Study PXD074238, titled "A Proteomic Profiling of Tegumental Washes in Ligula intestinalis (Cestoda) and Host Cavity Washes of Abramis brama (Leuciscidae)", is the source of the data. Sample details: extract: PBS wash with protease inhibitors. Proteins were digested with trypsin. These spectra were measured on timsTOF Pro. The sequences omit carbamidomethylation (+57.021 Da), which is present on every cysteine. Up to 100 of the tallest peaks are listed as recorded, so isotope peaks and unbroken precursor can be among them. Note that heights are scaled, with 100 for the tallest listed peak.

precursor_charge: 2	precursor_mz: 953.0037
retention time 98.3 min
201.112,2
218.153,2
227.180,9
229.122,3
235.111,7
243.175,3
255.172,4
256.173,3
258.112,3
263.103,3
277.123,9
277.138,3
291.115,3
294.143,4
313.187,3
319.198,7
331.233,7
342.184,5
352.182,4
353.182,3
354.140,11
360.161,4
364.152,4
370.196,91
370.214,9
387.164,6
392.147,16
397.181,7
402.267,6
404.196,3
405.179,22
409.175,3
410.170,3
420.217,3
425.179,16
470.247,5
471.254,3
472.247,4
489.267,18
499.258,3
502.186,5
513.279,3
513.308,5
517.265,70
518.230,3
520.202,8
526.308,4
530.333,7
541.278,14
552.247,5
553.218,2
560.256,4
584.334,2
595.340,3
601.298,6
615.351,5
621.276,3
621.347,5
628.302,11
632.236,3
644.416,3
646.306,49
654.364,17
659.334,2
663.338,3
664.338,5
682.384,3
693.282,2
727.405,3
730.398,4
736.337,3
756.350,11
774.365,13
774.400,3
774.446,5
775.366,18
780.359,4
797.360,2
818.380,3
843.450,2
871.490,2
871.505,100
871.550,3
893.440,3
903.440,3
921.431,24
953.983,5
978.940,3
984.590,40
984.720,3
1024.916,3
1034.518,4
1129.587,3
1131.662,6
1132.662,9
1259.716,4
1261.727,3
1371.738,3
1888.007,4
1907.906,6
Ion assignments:
| m/z | ion |
|---|---|
| 218.153 | y(2) |
| 331.233 | y(3) |
| 402.267 | y(4) |
| 530.333 | y(5) |
| 774.446 | y(7) |
| 871.505 | y(8) |
| 984.590 | y(9) |
| 1131.662 | y(10) |
| 1259.716 | y(11) |
| 255.172 | b(2) |
| 370.196 | b(3) |
| 517.265 | b(4) |
| 646.306 | b(5) |
| 774.365 | b(6) |
| 921.431 | b(7) |
| 1034.518 | b(8) |
| 513.308 | y(5)-NH3 |
| 1371.738 | y(12)-NH3 |
| 352.182 | b(3)-H2O |
| 499.258 | b(4)-H2O |
| 628.302 | b(5)-H2O |
| 756.350 | b(6)-H2O |
| 489.267 | a(4) |
| 893.440 | a(7) |
| 263.103 | int DF |
| 313.187 | int LQA |
| 342.184 | int LPM |
| 387.164 | int FEQ-H2O |
| 392.147 | int DFE |
| 405.179 | int FEQ |
| 520.202 | int DFEQ |
| 541.278 | int PMLQA |
| 552.247 | int FEQF |
| 654.364 | int PMLQAI |
| 1132.662 | y(10) 13C |
Best hit: (fo)-LLDFEQFLPMLQAIAK [90%]
Modifications: formylation on the N-terminus
Chemical formula: C90H141N19O24S
Monoisotopic mass: 1904.0118 Da
Precursor error: -9.9 ppm
Explained intensity: 68%
Precursor neutral mass: 1903.993 Da
Order not fixed by the main ion series: L1-L2, M10-L11, A15-K16